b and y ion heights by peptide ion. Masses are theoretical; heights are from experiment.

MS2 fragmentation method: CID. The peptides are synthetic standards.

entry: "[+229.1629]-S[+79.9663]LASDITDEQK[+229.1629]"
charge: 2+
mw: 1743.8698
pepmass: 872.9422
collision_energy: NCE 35
peakList:
  376.276: 4299  # y1
  397.169: 1500  # b1
  481.771: 400  # y6++
  504.334: 3101  # y2
  510.253: 300  # b2
  539.285: 300  # y7++
  581.290: 2700  # b3
  582.801: 300  # y8++
  618.319: 400  # y9++
  633.377: 10000  # y3
  668.322: 400  # b4
  674.862: 400  # y10++
  748.404: 2100  # y4
  783.349: 5298  # b5
  849.452: 4299  # y5
  896.433: 1300  # b6
  962.536: 8999  # y6
  997.480: 400  # b7
  1077.562: 2100  # y7
  1112.507: 4800  # b8
  1164.595: 3701  # y8
  1235.632: 2500  # y9
  1241.550: 1600  # b9
  1348.716: 2100  # y10
  1369.609: 1400  # b10

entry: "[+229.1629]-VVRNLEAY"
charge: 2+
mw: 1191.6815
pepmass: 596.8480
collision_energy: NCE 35
peakList:
  182.081: 900  # y1
  253.118: 1000  # y2
  329.239: 1200  # b1
  349.729: 2200  # b4++
  383.198: 300  # y6++
  406.271: 1400  # b5++
  428.307: 1300  # b2
  432.732: 100  # y7++
  470.793: 10000  # b6++
  506.311: 4800  # b7++
  584.408: 400  # b3
  698.451: 200  # b4
  765.389: 500  # y6
  811.535: 400  # b5
  864.457: 2100  # y7
  940.578: 1300  # b6
  1011.615: 700  # b7

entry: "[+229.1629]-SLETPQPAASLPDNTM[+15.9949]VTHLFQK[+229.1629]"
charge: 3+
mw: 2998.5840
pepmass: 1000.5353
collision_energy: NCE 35
peakList:
  317.202: 769  # b1
  376.276: 2693  # y1
  430.286: 769  # b2
  451.276: 769  # y5++
  501.800: 769  # y6++
  504.334: 1154  # y2
  559.329: 3462  # b3
  651.403: 3076  # y3
  660.377: 5000  # b4
  675.376: 1154  # y9++
  732.398: 3845  # y10++
  757.429: 769  # b5
  764.487: 3076  # y4
  838.437: 7310  # y12++
  885.488: 10000  # b6
  894.979: 1538  # y13++
  901.546: 2693  # y5
  938.495: 1923  # y14++
  974.014: 2693  # y15++
  982.541: 4614  # b7
  1053.578: 769  # b8
  1058.059: 3845  # y17++
  1101.662: 1154  # y7
  1118.559: 1154  # b19++
  1124.615: 2307  # b9
  1170.615: 4231  # y19++
  1175.102: 2307  # b20++
  1211.647: 1538  # b10
  1221.138: 1923  # y20++
  1248.697: 2693  # y8
  1285.660: 385  # y21++
  1312.665: 2693  # b22++
  1324.731: 6538  # b11
  1342.202: 769  # y22++
  1421.784: 1538  # b12
  1536.811: 1538  # b13
  1675.868: 3462  # y12

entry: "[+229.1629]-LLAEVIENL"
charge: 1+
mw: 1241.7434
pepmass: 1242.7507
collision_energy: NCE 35
peakList:
  456.338: 800  # b2
  527.375: 1100  # b3
  656.418: 3501  # b4
  716.383: 100  # y6
  755.486: 4800  # b5
  787.420: 600  # y7
  868.570: 4399  # b6
  900.504: 600  # y8
  997.613: 4900  # b7
  1111.656: 10000  # b8

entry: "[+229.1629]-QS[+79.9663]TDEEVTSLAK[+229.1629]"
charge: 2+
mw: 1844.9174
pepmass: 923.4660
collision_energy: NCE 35
peakList:
  358.229: 2967  # b1
  376.276: 5384  # y1
  447.313: 3737  # y2
  488.797: 110  # y7++
  525.227: 769  # b2
  553.319: 220  # y8++
  560.397: 1758  # y3
  610.832: 330  # y9++
  626.275: 769  # b3
  647.429: 3077  # y4
  661.356: 879  # y10++
  741.302: 4504  # b4
  744.855: 549  # y11++
  748.477: 5494  # y5
  847.545: 4944  # y6
  870.344: 2637  # b5
  976.588: 3737  # y7
  999.387: 1978  # b6
  1098.455: 2087  # b7
  1105.630: 10000  # y8
  1199.503: 220  # b8
  1220.657: 2857  # y9
  1321.705: 5601  # y10
  1399.619: 220  # b10
  1470.656: 2087  # b11
  1488.703: 659  # y11

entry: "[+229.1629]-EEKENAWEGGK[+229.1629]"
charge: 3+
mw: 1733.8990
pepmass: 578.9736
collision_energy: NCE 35
peakList:
  217.152: 100  # y2++
  310.184: 100  # y4++
  373.200: 100  # b4++
  376.276: 800  # y1
  403.224: 1600  # y5++
  430.222: 300  # b5++
  433.297: 1700  # y2
  438.742: 300  # y6++
  465.740: 1100  # b6++
  488.255: 200  # b2
  490.319: 10000  # y3
  495.764: 200  # y7++
  558.780: 4800  # b7++
  560.285: 600  # y8++
  616.350: 700  # b3
  619.361: 5400  # y4
  623.301: 4800  # b8++
  624.333: 600  # y9++
  651.812: 1500  # b9++
  680.323: 200  # b10++
  688.854: 400  # y10++
  745.393: 900  # b4
  805.441: 1400  # y5
  859.436: 400  # b5
  876.478: 200  # y6
  930.473: 1300  # b6
  1116.552: 100  # b7